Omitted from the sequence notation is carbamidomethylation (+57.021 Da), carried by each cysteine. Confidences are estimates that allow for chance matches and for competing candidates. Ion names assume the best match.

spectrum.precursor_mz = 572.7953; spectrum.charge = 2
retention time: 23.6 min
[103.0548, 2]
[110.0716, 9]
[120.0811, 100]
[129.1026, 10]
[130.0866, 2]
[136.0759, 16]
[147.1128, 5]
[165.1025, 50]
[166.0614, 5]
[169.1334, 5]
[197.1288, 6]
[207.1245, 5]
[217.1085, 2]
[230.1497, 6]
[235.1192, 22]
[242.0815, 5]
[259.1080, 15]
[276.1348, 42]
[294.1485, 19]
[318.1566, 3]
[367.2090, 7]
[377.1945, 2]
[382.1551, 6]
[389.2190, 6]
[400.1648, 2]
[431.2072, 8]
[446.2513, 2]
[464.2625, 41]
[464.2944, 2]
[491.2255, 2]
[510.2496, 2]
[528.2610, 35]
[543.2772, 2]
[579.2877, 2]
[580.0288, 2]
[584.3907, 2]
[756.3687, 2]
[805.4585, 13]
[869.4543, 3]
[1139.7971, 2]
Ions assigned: 120.0811 = imm(F), 276.1348 = b2, 464.2625 = y4-CH4SO, 528.2610 = y4, 235.1192 = int. PH, 294.1485 = y2, 259.1080 = b2-NH3, 805.4585 = y7-CH4SO, 129.1026 = y1-H2O, 110.0716 = imm(H), 431.2072 = y3, 367.2090 = y3-CH4SO, 389.2190 = b3, 382.1551 = int. PHM(+15.99), 230.1497 = y2-CH4SO, 147.1128 = y1, 207.1245 = int. PH-CO, 869.4543 = y7, 510.2496 = y4-H2O, 579.2877 = y5-CH4SO, 130.0866 = y1-NH3, 756.3687 = y6, 491.2255 = b8-NH3++
Suggested sequence: FQLLDPHM(+15.99)K
P(correct): 99%

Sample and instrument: This sample is of Homo sapiens origin. The sample: method: PRM, Q Exactive, gel band 75-150 kDa; material: recombinant human full-length alpha-Klotho protein (control). The spectra were recorded with HCD fragmentation.